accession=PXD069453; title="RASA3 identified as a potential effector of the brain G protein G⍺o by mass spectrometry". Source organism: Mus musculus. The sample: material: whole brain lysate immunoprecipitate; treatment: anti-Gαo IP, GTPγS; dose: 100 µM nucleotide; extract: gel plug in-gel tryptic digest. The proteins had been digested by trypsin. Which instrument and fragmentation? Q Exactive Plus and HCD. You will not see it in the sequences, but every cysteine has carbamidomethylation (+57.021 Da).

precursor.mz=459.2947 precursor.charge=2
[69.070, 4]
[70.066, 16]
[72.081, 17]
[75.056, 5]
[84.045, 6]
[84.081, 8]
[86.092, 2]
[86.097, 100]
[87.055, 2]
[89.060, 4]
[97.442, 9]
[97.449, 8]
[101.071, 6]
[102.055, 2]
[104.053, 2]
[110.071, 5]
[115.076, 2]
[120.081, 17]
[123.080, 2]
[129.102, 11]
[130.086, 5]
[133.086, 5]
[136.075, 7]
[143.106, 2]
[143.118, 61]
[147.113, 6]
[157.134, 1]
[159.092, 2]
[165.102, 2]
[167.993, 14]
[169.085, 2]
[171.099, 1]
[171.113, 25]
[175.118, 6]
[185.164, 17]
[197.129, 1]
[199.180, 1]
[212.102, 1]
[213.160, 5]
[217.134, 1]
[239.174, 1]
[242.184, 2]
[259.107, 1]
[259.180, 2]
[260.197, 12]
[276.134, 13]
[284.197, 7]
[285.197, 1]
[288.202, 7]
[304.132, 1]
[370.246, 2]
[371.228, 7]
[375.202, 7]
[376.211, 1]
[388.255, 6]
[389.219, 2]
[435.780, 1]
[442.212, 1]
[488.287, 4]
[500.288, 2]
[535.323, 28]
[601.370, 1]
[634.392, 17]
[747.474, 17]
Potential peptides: {"GILVFQLK": 0.99}
Chemical formula: C45H76N10O10
Precursor mass error: +0.3 ppm
Intensity explained: 76%
Bond coverage: 6 of 7
Source protein: Afadin (Afdn, Q9QZQ1)
Location: 337-344
Protein's organism: Mus musculus
Observed mass: 916.575 Da
Explained peaks:
147.11  y1
260.20  y2
388.26  y3
535.32  y4
634.39  y5
747.47  y6
171.11  b2
284.20  b3
129.10  y1-H2O
130.09  y1-NH3
242.18  y2-H2O
370.25  y3-H2O
371.23  y3-NH3
143.12  a2
185.16  int. LV-CO
213.16  int. LV
276.13  int. FQ
375.20  int. VFQ
389.22  int. FQL
488.29  int. LVFQ
72.08  V immonium
84.05  Q-NH3 immonium
84.08  K-NH3 immonium
86.10  L/I immonium
101.07  Q immonium
120.08  F immonium